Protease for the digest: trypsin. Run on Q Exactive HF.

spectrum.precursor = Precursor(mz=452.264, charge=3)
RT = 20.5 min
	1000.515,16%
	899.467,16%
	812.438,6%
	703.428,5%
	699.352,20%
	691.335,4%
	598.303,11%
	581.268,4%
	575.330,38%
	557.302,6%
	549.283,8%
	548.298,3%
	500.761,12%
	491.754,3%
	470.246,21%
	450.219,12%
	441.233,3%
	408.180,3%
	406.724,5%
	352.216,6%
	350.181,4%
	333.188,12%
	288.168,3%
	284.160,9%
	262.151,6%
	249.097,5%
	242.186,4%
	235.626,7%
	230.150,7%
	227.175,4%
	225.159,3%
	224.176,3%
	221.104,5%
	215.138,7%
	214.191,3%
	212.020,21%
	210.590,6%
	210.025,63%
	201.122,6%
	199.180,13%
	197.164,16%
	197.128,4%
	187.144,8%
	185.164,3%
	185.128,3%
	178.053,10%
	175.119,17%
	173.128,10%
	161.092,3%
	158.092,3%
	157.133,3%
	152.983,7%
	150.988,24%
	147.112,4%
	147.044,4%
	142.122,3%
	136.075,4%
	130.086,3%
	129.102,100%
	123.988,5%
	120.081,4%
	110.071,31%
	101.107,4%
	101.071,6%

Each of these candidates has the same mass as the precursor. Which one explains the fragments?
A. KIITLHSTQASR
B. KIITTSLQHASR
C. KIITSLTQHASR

KIITSLTQHASR, labeled C.

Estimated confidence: 0.99
Annotation:
immonium Q: 101.071
a1: 101.107
immonium H: 110.071
y1-NH3: 158.092
y1: 175.119
a2: 214.191
b2-H2O: 224.176
b2-NH3: 225.159
y4^2: 235.626
b2: 242.186
y2: 262.151
y3: 333.188
y6^2: 350.181
y7^2: 406.724
y8-H2O^2: 441.233
y4: 470.246
y9-H2O^2: 491.754
y9^2: 500.761
y10-H2O^2: 548.298
y10^2: 557.302
y5: 598.303
y6: 699.352
y7: 812.438
y8: 899.467
y9: 1000.515